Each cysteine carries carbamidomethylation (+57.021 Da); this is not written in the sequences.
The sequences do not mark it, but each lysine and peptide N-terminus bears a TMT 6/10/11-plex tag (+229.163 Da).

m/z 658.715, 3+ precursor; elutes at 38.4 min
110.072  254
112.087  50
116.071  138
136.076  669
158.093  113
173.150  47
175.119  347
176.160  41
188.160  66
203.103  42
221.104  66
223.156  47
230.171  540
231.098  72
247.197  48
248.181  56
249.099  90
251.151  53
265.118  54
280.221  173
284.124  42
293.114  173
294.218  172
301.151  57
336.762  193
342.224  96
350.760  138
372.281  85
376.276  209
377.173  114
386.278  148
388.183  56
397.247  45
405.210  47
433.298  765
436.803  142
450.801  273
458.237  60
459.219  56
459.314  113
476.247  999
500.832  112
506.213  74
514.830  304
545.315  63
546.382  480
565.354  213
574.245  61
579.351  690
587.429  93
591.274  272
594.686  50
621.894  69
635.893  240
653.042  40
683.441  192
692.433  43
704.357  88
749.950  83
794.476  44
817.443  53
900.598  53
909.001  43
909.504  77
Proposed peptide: KIAEQELLDASE[Methyl]R
Chance of being right: 0.90
Modified residues: methylation on E12
Elemental formula: C80[13C]8H150N20[15N]2O28
Calculated mass: 1973.1199 Da
Intensity explained: 50%
Backbone bonds with an ion: 11 of 12
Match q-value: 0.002
Residues whose order the peaks leave open: S11-E12
Matched peaks:
110.072  254 n/a
112.087  50 imm(R-NH3)
116.071  138 n/a
136.076  669 n/a
158.093  113 y1-NH3
173.150  47 n/a
175.119  347 y1
176.160  41 n/a
188.160  66 n/a
203.103  42 int SE[Methyl]-CO
221.104  66 n/a
223.156  47 n/a
230.171  540 whole tag
231.098  72 int SE[Methyl]
247.197  48 n/a
248.181  56 n/a
249.099  90 n/a
251.151  53 n/a
265.118  54 n/a
280.221  173 n/a
284.124  42 n/a
293.114  173 n/a
294.218  172 b1^2
301.151  57 y2-NH3
336.762  193 n/a
342.224  96 n/a
350.760  138 b2^2
372.281  85 n/a
376.276  209 n/a
377.173  114 n/a
386.278  148 b3^2
388.183  56 y3-NH3
397.247  45 n/a
405.210  47 y3
433.298  765 n/a
436.803  142 n/a
450.801  273 b4^2
458.237  60 y4-H2O
459.219  56 y4-NH3
459.314  113 n/a
476.247  999 y4
500.832  112 n/a
506.213  74 n/a
514.830  304 b5^2
545.315  63 n/a
546.382  480 n/a
565.354  213 n/a
574.245  61 y5-NH3
579.351  690 b6^2
587.429  93 b1
591.274  272 y5
594.686  50 n/a
621.894  69 n/a
635.893  240 b7^2
653.042  40 precursor-NH3^3
683.441  192 n/a
692.433  43 b8^2
704.357  88 y6
749.950  83 b9^2
794.476  44 n/a
817.443  53 y7
900.598  53 b4
909.001  43 n/a
909.504  77 n/a

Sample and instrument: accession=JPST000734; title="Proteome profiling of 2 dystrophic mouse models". Sample origin: Mus musculus. Sample conditions: strain: C57BL/6 background; material: tibialis anterior muscle; health: mixed: healthy and Duchenne muscular dystrophy models; time: 80 weeks of age; multiplexed genotypes: wild type, mdx, mdx52 (3 mice each); fraction: IEF fraction 54. Protein cleavage by trypsin. Instrument and fragmentation method: Q Exactive, HCD.